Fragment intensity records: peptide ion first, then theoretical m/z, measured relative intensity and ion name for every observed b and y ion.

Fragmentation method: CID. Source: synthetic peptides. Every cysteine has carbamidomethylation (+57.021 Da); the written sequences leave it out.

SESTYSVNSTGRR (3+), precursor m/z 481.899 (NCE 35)
166.114,1 y2++
175.119,2 y1+
194.624,1 y3++
217.082,204 b2+
245.148,1 y4++
304.114,16 b3+
331.220,1 y2+
345.686,7 y6++
388.242,4 y3+
395.220,13 y7++
405.162,7 b4+
438.736,77 y8++
489.289,1 y4+
520.268,83 y9++
568.225,4 b5+
570.791,106 y10++
576.321,2 y5+
614.307,999 y11++
635.289,1 b12++
655.257,1 b6+
678.829,12 y12++
690.364,1 y6+
754.325,1 b7+
789.433,1 y7+
876.465,1 y8+
1056.448,1 b10+

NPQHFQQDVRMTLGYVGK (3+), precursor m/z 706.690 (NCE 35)
204.134,7 y2+
212.103,8 b2+
239.114,37 b4++
262.147,15 y5++
303.203,25 y3+
340.162,42 b3+
369.213,14 y7++
466.266,20 y4+
477.220,31 b4+
498.220,27 b8++
512.784,50 y9++
523.287,47 y5+
562.318,999 y10++
624.289,49 b5+
636.372,157 y6+
691.325,86 b11++
737.419,21 y7+
747.890,112 y13++
752.347,25 b6+
798.391,77 b13++
821.424,317 y14++
826.902,65 b14++
868.460,72 y8+
889.954,888 y15++
908.433,111 b15++
953.983,51 y16++
957.968,186 b16++
986.478,96 b17++
995.433,386 b8+
1002.510,15 y17++
1094.501,19 b9+
1123.629,33 y10+
1238.656,26 y11+
1250.603,2 b10+

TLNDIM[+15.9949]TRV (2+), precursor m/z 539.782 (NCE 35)
215.139,243 b2+
274.187,41 y2+
318.181,6 y5++
329.182,31 b3+
375.235,114 y3+
432.716,287 y7++
444.209,97 b4+
481.242,350 b8++
489.258,47 y8++
522.270,507 y4+
557.293,50 b5+
635.354,137 y5+
704.328,38 b6+
750.381,186 y6+
805.376,23 b7+
864.424,999 y7+
961.477,11 b8+
977.508,4 y8+

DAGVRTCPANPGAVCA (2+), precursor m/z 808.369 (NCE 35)
244.093,6 b3+
250.086,74 y2+
343.161,10 b4+
349.154,64 y3+
420.191,10 y4+
429.200,4 b8++
477.213,11 y5+
499.262,30 b5+
521.740,15 b10++
570.267,12 b11++
574.265,874 y6+
598.777,23 b12++
600.310,32 b6+
634.296,147 b13++
637.292,18 y12++
683.830,298 b14++
686.827,54 y13++
688.308,144 y7+
715.337,94 y14++
750.856,185 y15++
759.345,40 y8+
760.341,228 b7+
763.846,491 b15++
856.398,190 y9+
857.393,53 b8+
928.431,162 b9+
1016.429,35 y10+
1042.474,999 b10+
1117.476,42 y11+
1139.526,12 b11+
1196.548,40 b12+
1267.585,187 b13+
1273.578,40 y12+
1366.653,343 b14+
1372.646,6 y13+
1429.667,1 y14+

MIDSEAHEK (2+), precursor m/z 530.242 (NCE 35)
245.132,125 b2+
276.155,27 y2+
350.667,6 y6++
360.159,63 b3+
408.180,58 y7++
413.214,37 y3+
447.191,14 b4+
457.190,3 b8++
464.722,102 y8++
484.251,82 y4+
576.233,15 b5+
613.294,42 y5+
647.271,12 b6+
700.326,164 y6+
784.329,61 b7+
815.353,999 y7+
913.372,37 b8+
928.437,99 y8+

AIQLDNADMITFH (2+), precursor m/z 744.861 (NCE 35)
303.145,60 y2+
313.187,229 b3+
382.176,1 y6++
404.193,596 y3+
426.271,102 b4+
474.716,7 y8++
517.277,275 y4+
532.229,5 y9++
541.298,96 b5+
588.771,5 y10++
648.317,164 y5+
652.801,999 y11++
655.341,65 b6+
709.343,111 y12++
726.378,109 b7+
763.344,357 y6+
834.381,231 y7+
841.405,85 b8+
948.424,364 y8+
972.445,160 b9+
1063.451,637 y9+
1085.530,468 b10+
1176.535,506 y10+
1186.577,44 b11+
1304.594,61 y11+
1333.646,20 b12+

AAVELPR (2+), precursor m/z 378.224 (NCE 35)
143.081,113 b2+
175.119,9 y1+
242.150,145 b3+
257.653,1 y4++
272.172,99 y2+
307.187,999 y5++
342.706,71 y6++
371.193,44 b4+
385.256,187 y3+
484.277,52 b5+
514.298,484 y4+
581.329,3 b6+
613.367,339 y5+
684.404,8 y6+

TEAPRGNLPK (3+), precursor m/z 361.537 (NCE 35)
122.586,4 y2++
231.098,612 b2+
244.166,41 y2+
264.661,53 y5++
278.148,3 b5++
302.135,62 b3+
306.659,3 b6++
357.250,1 y3+
399.187,3 b4+
420.222,14 b8++
468.749,17 b9++
471.293,1 y4+
491.277,999 y9++
528.314,5 y5+
555.289,1 b5+
612.310,1 b6+
684.415,1 y6+
726.353,2 b7+
781.468,1 y7+
839.437,10 b8+

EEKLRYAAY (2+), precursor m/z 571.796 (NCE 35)
182.081,195 y1+
253.118,305 y2+
259.092,43 b2+
324.155,21 y3+
378.706,7 y6++
387.187,78 b3+
410.222,11 b6++
442.753,723 y7++
445.740,51 b7++
481.259,551 b8++
487.219,87 y4+
500.271,92 b4+
507.274,999 y8++
643.320,430 y5+
656.373,116 b5+
756.404,430 y6+
819.436,36 b6+
884.499,154 y7+
890.473,152 b7+
961.510,138 b8+

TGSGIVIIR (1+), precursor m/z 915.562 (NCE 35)
288.203,318 y2+
303.130,77 b4+
401.287,237 y3+
416.214,462 b5+
500.355,224 y4+
515.282,999 b6+
613.440,177 y5+
628.366,951 b7+
670.461,429 y6+
741.451,511 b8+
757.493,467 y7+
814.515,341 y8+

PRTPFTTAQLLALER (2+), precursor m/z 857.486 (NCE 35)
254.161,121 b2+
304.162,70 y2+
355.209,268 b3+
401.216,139 b7++
417.246,102 y3+
452.262,75 b4+
457.277,69 y8++
488.283,234 y4+
500.764,205 b9++
507.801,64 y9++
557.306,217 b10++
558.325,42 y10++
599.330,205 b5+
601.367,224 y5+
631.859,215 y11++
649.367,215 b12++
680.385,113 y12++
700.378,229 b6+
705.909,66 b13++
714.451,381 y6+
770.430,156 b14++
801.425,480 b7+
842.509,609 y7+
872.462,111 b8+
913.547,285 y8+
1000.521,179 b9+
1014.594,245 y9+
1113.605,343 b10+
1115.642,679 y10+
1226.689,214 b11+
1262.710,149 y11+
1297.726,213 b12+
1359.763,999 y12+
1410.810,153 b13+
1460.811,469 y13+
1539.853,642 b14+

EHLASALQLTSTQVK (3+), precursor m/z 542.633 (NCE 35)
226.119,2 b4++
238.147,1 y4++
246.181,55 y2+
267.109,31 b2+
305.153,8 b6++
332.187,52 y6++
361.695,288 b7++
374.240,87 y3+
380.193,89 b3+
388.729,155 y7++
425.725,391 b8++
451.230,29 b4+
452.759,152 y8++
475.287,338 y4+
482.267,999 b9++
509.301,54 y9++
532.790,804 b10++
544.819,2 y10++
562.320,692 y5+
576.306,166 b11++
588.335,9 y11++
609.299,192 b6+
623.854,20 y12++
663.367,957 y6+
680.396,24 y13++
690.859,175 b13++
722.383,266 b7+
740.394,531 b14++
748.925,8 y14++
776.451,480 y7+
850.442,349 b8+
904.510,42 y8+
963.526,35 b9+
1017.594,1 y9+
1064.573,1 b10+
1151.605,1 b11+
1380.712,1 b13+